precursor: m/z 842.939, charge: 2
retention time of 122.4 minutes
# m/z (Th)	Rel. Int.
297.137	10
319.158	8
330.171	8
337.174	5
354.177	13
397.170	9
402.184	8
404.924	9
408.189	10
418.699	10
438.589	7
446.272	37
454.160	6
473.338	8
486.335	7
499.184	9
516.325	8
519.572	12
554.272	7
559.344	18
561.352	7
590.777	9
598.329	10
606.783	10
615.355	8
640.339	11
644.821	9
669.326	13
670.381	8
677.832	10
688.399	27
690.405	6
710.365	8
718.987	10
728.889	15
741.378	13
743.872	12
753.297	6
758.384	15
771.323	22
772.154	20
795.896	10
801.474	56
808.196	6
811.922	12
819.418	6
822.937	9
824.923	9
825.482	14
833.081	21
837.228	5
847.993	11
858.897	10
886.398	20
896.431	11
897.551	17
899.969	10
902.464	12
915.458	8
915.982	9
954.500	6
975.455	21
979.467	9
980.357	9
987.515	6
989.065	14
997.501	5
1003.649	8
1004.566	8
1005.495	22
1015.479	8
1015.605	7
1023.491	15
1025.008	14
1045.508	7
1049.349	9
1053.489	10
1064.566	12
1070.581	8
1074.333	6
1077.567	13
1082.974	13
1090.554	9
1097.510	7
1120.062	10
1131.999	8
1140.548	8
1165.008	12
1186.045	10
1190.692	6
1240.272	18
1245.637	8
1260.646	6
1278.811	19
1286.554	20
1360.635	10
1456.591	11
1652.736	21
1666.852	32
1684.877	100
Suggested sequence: GLGT[Dehydrated]DEDTLIEILASR
Certainty: less likely
Also possible: GLGTD[Dehydrated]EDTLIEILASR (less likely)
The doubt is over which residue is modified.
Identified fragments (first sequence): 1684.877 is parent, 801.474 is y7, 446.272 is y4, 688.399 is y6, 771.323 is b8, 897.551 is y8-NH3, 408.189 is b5-H2O, 979.467 is b10-H2O, 670.381 is y6-H2O, 1015.605 is y9, 753.297 is b8-H2O, 997.501 is b10

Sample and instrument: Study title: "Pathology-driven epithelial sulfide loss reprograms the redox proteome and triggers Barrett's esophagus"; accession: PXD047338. The sample was taken from Homo sapiens. Recorded for this sample: material: esophageal biopsy. Protein cleavage by trypsin. Mass spectrometer used: timsTOF Pro 2.